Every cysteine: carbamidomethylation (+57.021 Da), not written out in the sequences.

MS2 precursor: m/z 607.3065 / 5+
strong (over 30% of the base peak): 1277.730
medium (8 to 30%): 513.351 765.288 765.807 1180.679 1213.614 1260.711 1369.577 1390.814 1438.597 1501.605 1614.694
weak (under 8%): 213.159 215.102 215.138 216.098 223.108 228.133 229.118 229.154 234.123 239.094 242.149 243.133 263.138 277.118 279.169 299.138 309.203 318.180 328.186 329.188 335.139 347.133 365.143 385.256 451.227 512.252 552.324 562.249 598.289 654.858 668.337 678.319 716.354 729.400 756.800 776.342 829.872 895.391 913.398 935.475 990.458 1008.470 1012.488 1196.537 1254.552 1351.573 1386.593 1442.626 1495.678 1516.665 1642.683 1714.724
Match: DGSASGTTLLEALDCILPPTRPTDKPLR + a calcium ion in place of two protons (+37.947 Da) (site open) [40%]
Observed mass: 3031.496 Da
Fragment ions: 385.256 is y3, 513.351 is y4, 1180.679 is y10, 1277.730 is y11, 1390.814 is y12, 1254.552 is b13, 1369.577 is b14, 1642.683 is b16, 1351.573 is b14-H2O, 1614.694 is a16, 215.138 is int TL, 216.098 is int GSA, 229.118 is int LD, 243.133 is int LE, 668.337 is int PTRPTD

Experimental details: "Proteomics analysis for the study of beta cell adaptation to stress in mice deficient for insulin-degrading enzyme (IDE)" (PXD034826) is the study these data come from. Source species: Mus musculus. Protease: trypsin. Instrument = timsTOF. Note that fragments of known charge are reported as if singly charged.